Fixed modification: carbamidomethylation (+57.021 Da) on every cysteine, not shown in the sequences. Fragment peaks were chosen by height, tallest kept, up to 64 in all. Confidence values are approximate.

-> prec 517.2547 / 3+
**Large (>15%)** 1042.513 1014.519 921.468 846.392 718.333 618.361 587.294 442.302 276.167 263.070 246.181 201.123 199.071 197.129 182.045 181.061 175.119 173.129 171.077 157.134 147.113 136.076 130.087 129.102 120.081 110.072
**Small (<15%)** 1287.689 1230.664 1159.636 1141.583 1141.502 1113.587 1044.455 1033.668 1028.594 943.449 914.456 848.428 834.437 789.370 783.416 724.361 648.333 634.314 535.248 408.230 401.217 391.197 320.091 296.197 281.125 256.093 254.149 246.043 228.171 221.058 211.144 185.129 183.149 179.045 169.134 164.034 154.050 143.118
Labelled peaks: 120.081 -> imm F; 129.102 -> y(1)-H2O; 130.087 -> y(1)-NH3; 147.113 -> y(1); 173.129 -> y(3) 2+; 199.071 -> b(2)-CH4SO; 228.171 -> y(2)-H2O; 246.181 -> y(2); 256.093 -> b(3)-CH4SO; 263.070 -> b(2); 296.197 -> internal PVV; 320.091 -> b(3); 442.302 -> y(4); 1028.594 -> y(9); 1044.455 -> b(10)-CH4SO; 1159.636 -> y(10); 1230.664 -> y(11); 1287.689 -> y(12)
Top hit: DM[+15.9949]GAMAFRPDPVVK
ID confidence: 0.99
Mods: oxidation on M2; Chemical formula: C67H108N18O20S2; Calculated mass: 1548.7429 Da; Share of listed intensity explained: 38%; Bonds covered: 8 of 13; Neutral mass: 1548.742 Da; Order not shown by the fragments: D1-M2, A6-D10

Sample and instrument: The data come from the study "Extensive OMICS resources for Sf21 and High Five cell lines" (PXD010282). Species listed for the study: Spodoptera frugiperda and Trichoplusia ni. Experimental condition: strain: Sf21; material: cells; extract: tryptic peptides, high pH reversed-phase prefractionated; method: MaxQuant Andromeda peak list, HCD FTMS. The enzyme used for digestion was trypsin. Note that fragments of known charge are reported as if singly charged.